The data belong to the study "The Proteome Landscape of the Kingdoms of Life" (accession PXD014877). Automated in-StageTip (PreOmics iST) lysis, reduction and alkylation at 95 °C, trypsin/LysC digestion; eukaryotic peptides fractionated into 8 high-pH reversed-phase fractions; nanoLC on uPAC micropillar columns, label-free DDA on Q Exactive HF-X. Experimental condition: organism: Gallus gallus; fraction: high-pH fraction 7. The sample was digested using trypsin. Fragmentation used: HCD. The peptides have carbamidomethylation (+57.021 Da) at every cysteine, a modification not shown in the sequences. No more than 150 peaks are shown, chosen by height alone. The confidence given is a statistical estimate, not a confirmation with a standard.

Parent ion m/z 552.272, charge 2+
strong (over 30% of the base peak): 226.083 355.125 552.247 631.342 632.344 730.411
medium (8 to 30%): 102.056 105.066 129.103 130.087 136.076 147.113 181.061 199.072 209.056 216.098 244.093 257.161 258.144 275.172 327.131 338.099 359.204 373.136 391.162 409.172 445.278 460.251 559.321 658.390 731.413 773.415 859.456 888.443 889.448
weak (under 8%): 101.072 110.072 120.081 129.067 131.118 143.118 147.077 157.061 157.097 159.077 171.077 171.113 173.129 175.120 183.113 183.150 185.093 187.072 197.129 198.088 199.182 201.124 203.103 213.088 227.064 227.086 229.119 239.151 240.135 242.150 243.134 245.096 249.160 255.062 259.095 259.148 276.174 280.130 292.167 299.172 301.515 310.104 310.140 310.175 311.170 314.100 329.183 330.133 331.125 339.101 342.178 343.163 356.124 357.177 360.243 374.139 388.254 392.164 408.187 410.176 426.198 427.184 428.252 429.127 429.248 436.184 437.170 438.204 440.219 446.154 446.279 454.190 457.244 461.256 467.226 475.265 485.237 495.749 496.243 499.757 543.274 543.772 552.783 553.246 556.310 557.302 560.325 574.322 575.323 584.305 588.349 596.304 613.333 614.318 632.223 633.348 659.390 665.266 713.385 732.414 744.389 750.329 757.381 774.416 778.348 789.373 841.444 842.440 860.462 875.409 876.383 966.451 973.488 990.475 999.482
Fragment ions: {"101.072": "imm. Q", "175.120": "y1", "198.088": "b2-H2O", "199.072": "b2-NH3", "216.098": "b2", "314.100": "b3-NH3", "331.125": "b3", "342.178": "y3-NH3", "359.204": "y3", "429.127": "b4-NH3", "446.154": "b4", "460.251": "y4", "461.256": "y4 13C", "559.321": "y5", "560.325": "y5 13C", "658.390": "y6", "659.390": "y6 13C", "773.415": "y7", "774.416": "y7 13C", "888.443": "y8", "889.448": "y8 13C", "999.482": "y9-NH3"}
ID: SQDDVVTPSR, 98%
Molecular formula: C44H74N14O19
Theoretical neutral mass: 1102.5255 Da
Bond coverage: 7 of 9
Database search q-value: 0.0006
From protein: Collagen alpha-1(XII) chain (COL12A1, P13944)
Organism: Gallus gallus
Residues the ladder does not order: S1-Q2, P8-S9